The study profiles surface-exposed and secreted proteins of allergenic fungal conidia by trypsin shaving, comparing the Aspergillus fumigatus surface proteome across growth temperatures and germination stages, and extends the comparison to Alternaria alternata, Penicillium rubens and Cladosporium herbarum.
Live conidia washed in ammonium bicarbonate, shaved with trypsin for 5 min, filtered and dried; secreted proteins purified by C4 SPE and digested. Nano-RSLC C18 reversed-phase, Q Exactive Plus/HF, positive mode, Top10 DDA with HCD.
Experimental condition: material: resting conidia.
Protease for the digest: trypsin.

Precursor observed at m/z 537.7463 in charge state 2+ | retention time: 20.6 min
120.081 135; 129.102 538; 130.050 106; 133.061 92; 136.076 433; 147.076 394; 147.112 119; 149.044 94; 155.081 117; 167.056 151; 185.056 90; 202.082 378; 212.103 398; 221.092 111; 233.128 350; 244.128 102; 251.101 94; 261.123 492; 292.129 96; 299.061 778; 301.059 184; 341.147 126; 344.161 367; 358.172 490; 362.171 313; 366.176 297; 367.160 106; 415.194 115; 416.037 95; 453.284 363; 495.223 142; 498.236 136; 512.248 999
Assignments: 147.076 -> y1 +Q | 261.123 -> y2 +N | 358.172 -> y3 +P | 415.194 -> y4 +G | 512.248 -> y5 +P | 202.082 -> b2 +SN | 130.050 -> y1-NH3 | 341.147 -> y3-NH3 | 495.223 -> y5-NH3 | 185.056 -> b2-NH3 | 155.081 -> internal-PG | 212.103 -> internal-NP | 344.161 -> internal-PYT-H2O | 362.171 -> internal-PYT | 366.176 -> internal-PGPN | 136.076 -> imm Y
Likeliest peptide: SNPYTPGPNQ
Estimated probability: 99%
PTMs: none
Monoisotopic mass: 1073.4778 Da
Mass error: +0.2 ppm
Backbone bonds with an ion: 6 of 9
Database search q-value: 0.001
Source protein: Conidial surface nicotinamide adenine dinucleotide glycohydrolase nadA (nadA, Q4WL81)
Termini: one end was not made by the enzyme
Order not shown by the fragments: S1-N2, P3-T5